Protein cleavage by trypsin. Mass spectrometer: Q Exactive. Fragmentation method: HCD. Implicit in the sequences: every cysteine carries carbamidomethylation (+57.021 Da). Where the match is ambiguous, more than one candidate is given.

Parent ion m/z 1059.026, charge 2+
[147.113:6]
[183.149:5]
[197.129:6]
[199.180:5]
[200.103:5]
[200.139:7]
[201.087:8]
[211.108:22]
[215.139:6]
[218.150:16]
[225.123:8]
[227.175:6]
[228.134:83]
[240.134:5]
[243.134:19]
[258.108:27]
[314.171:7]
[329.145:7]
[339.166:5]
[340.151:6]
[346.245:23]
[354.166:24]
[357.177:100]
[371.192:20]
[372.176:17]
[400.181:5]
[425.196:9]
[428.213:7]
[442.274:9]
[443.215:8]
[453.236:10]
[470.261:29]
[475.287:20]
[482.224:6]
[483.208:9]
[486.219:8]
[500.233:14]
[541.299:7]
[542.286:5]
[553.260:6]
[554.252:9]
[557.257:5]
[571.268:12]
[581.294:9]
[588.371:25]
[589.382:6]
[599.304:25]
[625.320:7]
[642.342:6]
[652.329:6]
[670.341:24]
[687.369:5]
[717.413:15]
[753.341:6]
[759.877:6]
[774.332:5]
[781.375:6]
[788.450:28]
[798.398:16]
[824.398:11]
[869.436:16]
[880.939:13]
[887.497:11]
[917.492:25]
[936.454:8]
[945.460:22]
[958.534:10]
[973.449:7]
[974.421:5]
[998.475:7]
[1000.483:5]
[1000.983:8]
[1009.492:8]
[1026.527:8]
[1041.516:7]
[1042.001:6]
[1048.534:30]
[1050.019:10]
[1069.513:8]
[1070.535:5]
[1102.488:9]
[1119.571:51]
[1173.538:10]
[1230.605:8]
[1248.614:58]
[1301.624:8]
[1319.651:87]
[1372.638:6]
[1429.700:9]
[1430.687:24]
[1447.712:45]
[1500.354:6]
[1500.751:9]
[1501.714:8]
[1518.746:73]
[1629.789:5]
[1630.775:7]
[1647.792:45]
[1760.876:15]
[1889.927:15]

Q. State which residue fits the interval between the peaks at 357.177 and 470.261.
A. Subtraction gives 113.084, which matches the residue mass of leucine or isoleucine (L/I) (113.084).

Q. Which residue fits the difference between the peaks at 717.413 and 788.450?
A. The gap is 71.037, which matches alanine (A), residue mass 71.037.

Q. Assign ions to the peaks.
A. 147.113: y1 | 200.103: int AQ | 200.139: a2 | 201.087: int EA | 211.108: b2-17 | 215.139: int EL-28 | 218.150: y2 | 225.123: int EL-18 | 228.134: b2 | 243.134: int EL | 258.108: int QE | 314.171: int LEA | 329.145: int EAQ | 339.166: b3-18 | 340.151: b3-17 | 346.245: y3 | 354.166: int ELE-18 | 357.177: b3 | 371.192: int QEL | 372.176: int ELE | 400.181: int EAQA | 443.215: int ELEA | 453.236: b4-17 | 470.261: b4 | 475.287: y4 | 500.233: int QELE | 581.294: b5-18 | 588.371: y5 | 599.304: b5 | 642.342: a6 | 652.329: b6-18 | 670.341: b6 | 717.413: y6 | 759.877: y14^2+ | 781.375: b7-17 | 788.450: y7 | 798.398: b7 | 824.398: y15^2+ | 869.436: b8 | 880.939: y16^2+ | 917.492: y8 | 936.454: y17-18^2+ | 945.460: y17^2+ | 998.475: b9 | 1000.483: y18-18^2+ | 1000.983: y18-17^2+ | 1009.492: y18^2+ | 1041.516: a10 | 1048.534: y9 | 1050.019: parent-18^2+ | 1069.513: b10 | 1119.571: y10 | 1230.605: y11-18 | 1248.614: y11 | 1319.651: y12 | 1429.700: y13-18 | 1430.687: y13-17 | 1447.712: y13 | 1501.714: y14-17 | 1518.746: y14 | 1629.789: y15-18 | 1630.775: y15-17 | 1647.792: y15 | 1760.876: y16 | 1889.927: y17

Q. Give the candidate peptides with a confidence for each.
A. VQELEAQAEAMEAELEKAK (confidence 99%)